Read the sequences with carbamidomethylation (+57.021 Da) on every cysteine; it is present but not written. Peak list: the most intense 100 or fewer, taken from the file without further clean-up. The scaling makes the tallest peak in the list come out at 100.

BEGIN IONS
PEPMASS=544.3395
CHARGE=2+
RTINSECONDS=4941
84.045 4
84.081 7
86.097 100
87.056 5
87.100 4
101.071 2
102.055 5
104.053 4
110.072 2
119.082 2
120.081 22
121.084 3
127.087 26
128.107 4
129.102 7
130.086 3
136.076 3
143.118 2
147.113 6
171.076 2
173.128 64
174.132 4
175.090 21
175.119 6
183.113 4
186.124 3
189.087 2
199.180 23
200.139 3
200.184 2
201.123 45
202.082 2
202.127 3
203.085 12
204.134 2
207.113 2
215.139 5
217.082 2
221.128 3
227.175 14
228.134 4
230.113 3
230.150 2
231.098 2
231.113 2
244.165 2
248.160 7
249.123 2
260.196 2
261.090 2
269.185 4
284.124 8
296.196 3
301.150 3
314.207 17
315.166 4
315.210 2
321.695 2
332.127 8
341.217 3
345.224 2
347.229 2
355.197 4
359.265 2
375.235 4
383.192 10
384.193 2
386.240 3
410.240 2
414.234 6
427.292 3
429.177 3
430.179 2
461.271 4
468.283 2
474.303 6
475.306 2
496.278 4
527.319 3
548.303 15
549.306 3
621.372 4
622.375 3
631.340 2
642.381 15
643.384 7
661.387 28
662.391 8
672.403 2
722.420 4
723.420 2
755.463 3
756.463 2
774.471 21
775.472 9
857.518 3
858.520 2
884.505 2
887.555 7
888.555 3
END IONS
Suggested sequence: SLIILSNVTK
Assignment confidence: 99%
Monoisotopic mass: 1086.6649 Da
Mass error: -0.4 ppm
Taxon: Dicentrarchus labrax
Peak annotations:
immonium K-NH3	84.08
immonium L/I	86.10
immonium N	87.06
immonium L/I iso1	87.10
y(1)-H2O	129.10
y(1)-NH3	130.09
y(1)	147.11
a(2)	173.13
a(2) iso1	174.13
b(2)-H2O	183.11
int(LI-CO)	199.18
int(LI-CO) iso1	200.18
b(2)	201.12
int(SN)	202.08
b(2) iso1	202.13
int(LI)	227.18
y(2)-H2O	230.15
y(2)	248.16
b(3)-H2O	296.20
int(SNV)	301.15
b(3)	314.21
int(LSN)	315.17
b(3) iso1	315.21
y(3)	347.23
int(LSNV)	414.23
b(4)	427.29
y(4)	461.27
y(5)	548.30
y(5) iso1	549.31
y(6)	661.39
y(6) iso1	662.39
y(7)	774.47
y(7) iso1	775.47
y(8)	887.56
y(8) iso1	888.56
Apparently also in the isolation window: AMELPADVIK [z=2] - b(2) 203.09, y(2) 260.20, b(3) 332.13, y(3) 359.27, y(6) 642.38, y(7) 755.46, y(8) 884.51

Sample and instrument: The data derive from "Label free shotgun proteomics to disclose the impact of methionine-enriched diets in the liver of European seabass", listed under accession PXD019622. The specimen is from Dicentrarchus labrax. Conditions of this sample: material: liver; time: 85 days of feeding. Proteins were proteolysed with trypsin. What were the spectra measured on? Q Exactive.